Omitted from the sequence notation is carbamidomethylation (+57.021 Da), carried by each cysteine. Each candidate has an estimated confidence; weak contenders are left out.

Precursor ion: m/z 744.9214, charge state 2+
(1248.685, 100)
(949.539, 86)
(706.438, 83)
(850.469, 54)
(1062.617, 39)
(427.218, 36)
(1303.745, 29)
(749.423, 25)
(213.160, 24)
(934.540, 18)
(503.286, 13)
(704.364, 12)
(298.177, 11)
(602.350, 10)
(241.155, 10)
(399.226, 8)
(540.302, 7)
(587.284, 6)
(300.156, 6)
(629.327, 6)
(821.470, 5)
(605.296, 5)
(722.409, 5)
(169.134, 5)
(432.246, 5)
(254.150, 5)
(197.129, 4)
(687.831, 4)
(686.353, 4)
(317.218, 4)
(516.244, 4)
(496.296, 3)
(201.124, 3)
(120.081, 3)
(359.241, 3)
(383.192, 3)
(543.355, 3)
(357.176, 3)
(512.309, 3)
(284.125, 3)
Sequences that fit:
#1 (+26)-TLGEIVTFVADAVK (strong, 85%)
Mods: an acetaldehyde adduct on the N-terminus
Theoretical neutral mass: 1487.8235 Da
Precursor mass error: +3.2 ppm
Cleavages seen: 10 of 13
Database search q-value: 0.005
From protein: Pyrophosphate--fructose 6-phosphate 1-phosphotransferase (BN1205_067980, B9Q857)
Organism: Toxoplasma gondii
Order taken from the database: T1-L2, A12-K14
Identified fragments:
(1248.685, 100) = y12
(949.539, 86) = y9
(706.438, 83) = ?
(850.469, 54) = y8
(1062.617, 39) = y10
(427.218, 36) = b4
(1303.745, 29) = ?
(749.423, 25) = y7
(213.160, 24) = a2
(934.540, 18) = ?
(503.286, 13) = y5
(704.364, 12) = ?
(298.177, 11) = b3
(602.350, 10) = y6
(241.155, 10) = b2
(399.226, 8) = a4
(540.302, 7) = b5
(587.284, 6) = ?
(300.156, 6) = int(LGE)
(629.327, 6) = ?
(821.470, 5) = ?
(605.296, 5) = ?
(722.409, 5) = b7-H2O
(169.134, 5) = ?
(432.246, 5) = y4
(254.150, 5) = ?
(197.129, 4) = ?
(687.831, 4) = ?
(686.353, 4) = ?
(317.218, 4) = y3
(516.244, 4) = ?
(496.296, 3) = ?
(201.124, 3) = int(VT)
(120.081, 3) = imm(F)
(359.241, 3) = ?
(383.192, 3) = ?
(543.355, 3) = ?
(357.176, 3) = int(VADA)
(512.309, 3) = a5
(284.125, 3) = ?

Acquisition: Species in the dataset: Homo sapiens and Toxoplasma gondii RH. Sample conditions: strain: RH AP2XII-1 mAID / AP2XI-2 mAID; material: infected human foreskin fibroblast cells; genotype: AP2XII-1 and AP2XI-2 conditional double knockdown (auxin-inducible degron); treatment: indole-3-acetic acid (AP2 depletion); time: 48 h; medium: DMEM with 10% fetal bovine serum. Protease used: trypsin. Acquisition was done on Q Exactive HF.